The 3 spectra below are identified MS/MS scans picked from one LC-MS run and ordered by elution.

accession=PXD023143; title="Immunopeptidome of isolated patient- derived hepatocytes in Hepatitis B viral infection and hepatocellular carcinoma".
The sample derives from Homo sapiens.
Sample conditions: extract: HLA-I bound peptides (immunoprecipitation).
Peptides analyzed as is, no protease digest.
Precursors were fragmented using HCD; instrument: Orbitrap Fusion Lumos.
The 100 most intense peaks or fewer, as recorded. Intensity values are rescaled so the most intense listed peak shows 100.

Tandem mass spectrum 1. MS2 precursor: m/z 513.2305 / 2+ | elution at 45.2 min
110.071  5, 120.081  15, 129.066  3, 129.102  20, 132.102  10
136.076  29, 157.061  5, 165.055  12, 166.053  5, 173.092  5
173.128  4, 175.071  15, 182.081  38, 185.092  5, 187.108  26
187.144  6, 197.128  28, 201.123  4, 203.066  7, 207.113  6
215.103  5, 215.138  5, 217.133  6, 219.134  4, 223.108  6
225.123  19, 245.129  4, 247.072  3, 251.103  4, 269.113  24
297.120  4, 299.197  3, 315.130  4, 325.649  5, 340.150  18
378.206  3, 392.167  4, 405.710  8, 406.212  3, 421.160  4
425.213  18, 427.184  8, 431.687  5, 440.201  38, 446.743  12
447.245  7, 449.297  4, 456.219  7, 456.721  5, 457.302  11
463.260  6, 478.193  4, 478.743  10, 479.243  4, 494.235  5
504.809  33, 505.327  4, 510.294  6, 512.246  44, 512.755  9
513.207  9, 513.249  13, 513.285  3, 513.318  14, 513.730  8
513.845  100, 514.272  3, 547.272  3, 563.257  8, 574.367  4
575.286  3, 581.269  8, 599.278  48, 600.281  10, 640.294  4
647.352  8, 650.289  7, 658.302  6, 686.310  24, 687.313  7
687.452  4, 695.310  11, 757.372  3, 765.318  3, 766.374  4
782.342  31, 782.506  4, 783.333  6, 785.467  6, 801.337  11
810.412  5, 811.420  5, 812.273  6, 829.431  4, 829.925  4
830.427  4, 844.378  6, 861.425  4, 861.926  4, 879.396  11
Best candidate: (-17.03)-QLDSSSSRY
Match probability: 99%
Modified residues: cyclisation to pyroglutamate on the N-terminus; Molecular formula: C42H64N12O18; Monoisotopic mass: 1024.4462 Da; Precursor mass error: +0.3 ppm; Backbone bonds with an ion: 5 of 8; Protein: Conserved oligomeric Golgi complex subunit 1 (COG1, Q8WTW3)
Fragment matches:
m/z 182.081: y1
m/z 425.213: y3
m/z 599.278: y5
m/z 686.310: y6
m/z 801.337: y7
m/z 225.123: b2
m/z 340.150: b3
m/z 427.184: b4
m/z 844.378: b8
m/z 494.235: y4-H2O
m/z 581.269: y5-H2O
m/z 783.333: y7-H2O
m/z 392.167: y7-H2O++
m/z 207.113: b2-H2O
m/z 197.128: a2
m/z 136.076: imm(Y)
m/z 600.281: y5 M+1
m/z 687.313: y6 M+1

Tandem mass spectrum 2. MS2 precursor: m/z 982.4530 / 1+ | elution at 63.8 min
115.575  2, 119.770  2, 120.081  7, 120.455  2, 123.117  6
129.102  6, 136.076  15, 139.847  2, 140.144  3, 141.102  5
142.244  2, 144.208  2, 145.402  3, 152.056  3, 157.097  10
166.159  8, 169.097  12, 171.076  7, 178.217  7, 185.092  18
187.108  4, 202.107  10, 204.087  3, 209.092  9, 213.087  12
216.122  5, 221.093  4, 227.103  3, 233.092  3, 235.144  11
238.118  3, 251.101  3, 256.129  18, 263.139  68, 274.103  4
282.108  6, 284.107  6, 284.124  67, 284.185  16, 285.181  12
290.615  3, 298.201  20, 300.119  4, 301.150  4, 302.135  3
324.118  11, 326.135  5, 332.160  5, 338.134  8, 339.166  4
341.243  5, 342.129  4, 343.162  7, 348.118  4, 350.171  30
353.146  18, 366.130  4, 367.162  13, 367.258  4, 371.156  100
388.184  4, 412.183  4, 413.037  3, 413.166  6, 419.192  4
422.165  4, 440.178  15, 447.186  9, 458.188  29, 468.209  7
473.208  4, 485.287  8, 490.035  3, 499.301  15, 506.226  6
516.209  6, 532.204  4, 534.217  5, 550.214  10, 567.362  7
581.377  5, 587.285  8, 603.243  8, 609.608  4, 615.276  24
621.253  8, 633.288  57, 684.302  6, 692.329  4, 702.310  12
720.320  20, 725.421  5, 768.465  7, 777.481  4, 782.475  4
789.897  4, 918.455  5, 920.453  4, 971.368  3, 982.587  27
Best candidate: YVSPADSPF
Match probability: 98%
Modified residues: none; Molecular formula: C46H63N9O15; Monoisotopic mass: 981.4444 Da; Precursor mass error: +1.4 ppm; Backbone bonds with an ion: 4 of 8; Protein: Transferrin receptor protein 2 (TFR2, Q9UP52)
Fragment matches:
m/z 263.139: b2
m/z 350.171: b3
m/z 633.288: b6
m/z 720.320: b7
m/z 332.160: y3-H2O
m/z 447.186: y4-H2O
m/z 615.276: b6-H2O
m/z 702.310: b7-H2O
m/z 235.144: a2
m/z 692.329: a7
m/z 238.118: internal-SPA-H2O
m/z 256.129: internal-SPA
m/z 274.103: internal-ADS
m/z 282.108: internal-DSP-H2O
m/z 284.124: internal-PAD
m/z 300.119: internal-DSP
m/z 371.156: internal-SPAD
m/z 468.209: internal-PADSP
m/z 120.081: imm(F)
m/z 136.076: imm(Y)

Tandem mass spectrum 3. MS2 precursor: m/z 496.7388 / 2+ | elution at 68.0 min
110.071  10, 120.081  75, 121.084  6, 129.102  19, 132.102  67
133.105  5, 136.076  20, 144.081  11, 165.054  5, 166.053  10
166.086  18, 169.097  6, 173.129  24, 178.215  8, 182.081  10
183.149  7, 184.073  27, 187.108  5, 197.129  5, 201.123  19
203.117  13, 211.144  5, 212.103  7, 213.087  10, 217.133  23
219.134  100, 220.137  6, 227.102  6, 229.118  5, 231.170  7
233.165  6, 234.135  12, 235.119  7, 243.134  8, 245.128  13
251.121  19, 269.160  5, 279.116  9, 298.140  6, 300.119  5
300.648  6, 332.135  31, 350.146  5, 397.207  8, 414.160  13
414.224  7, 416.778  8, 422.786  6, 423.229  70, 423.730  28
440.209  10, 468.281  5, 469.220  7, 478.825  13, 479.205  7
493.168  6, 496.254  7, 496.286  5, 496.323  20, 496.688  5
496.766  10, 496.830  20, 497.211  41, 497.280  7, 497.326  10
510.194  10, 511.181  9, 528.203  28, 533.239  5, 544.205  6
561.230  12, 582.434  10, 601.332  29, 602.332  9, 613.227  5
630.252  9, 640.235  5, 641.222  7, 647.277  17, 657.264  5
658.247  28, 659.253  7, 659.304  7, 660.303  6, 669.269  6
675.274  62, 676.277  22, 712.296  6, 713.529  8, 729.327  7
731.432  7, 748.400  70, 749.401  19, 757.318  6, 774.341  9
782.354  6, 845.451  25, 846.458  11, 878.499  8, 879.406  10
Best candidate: NPDSNFVSL
Match probability: 99%
Modified residues: none; Molecular formula: C43H65N11O16; Monoisotopic mass: 991.4611 Da; Precursor mass error: +2.0 ppm; Backbone bonds with an ion: 6 of 8; Protein: Integrin alpha-8 (ITGA8, P53708)
Fragment matches:
m/z 132.102: y1
m/z 219.134: y2
m/z 212.103: b2
m/z 414.160: b4
m/z 528.203: b5
m/z 675.274: b6
m/z 774.341: b7
m/z 201.123: y2-H2O
m/z 510.194: b5-H2O
m/z 511.181: b5-NH3
m/z 657.264: b6-H2O
m/z 658.247: b6-NH3
m/z 757.318: b7-NH3
m/z 647.277: a6
m/z 300.119: internal-PDS
m/z 561.230: internal-PDSNF
m/z 660.303: internal-PDSNFV
m/z 120.081: imm(F)
m/z 121.084: imm(F) M+1
m/z 133.105: y1 M+1
m/z 220.137: y2 M+1
m/z 659.253: b6-NH3 M+1
m/z 676.277: b6 M+1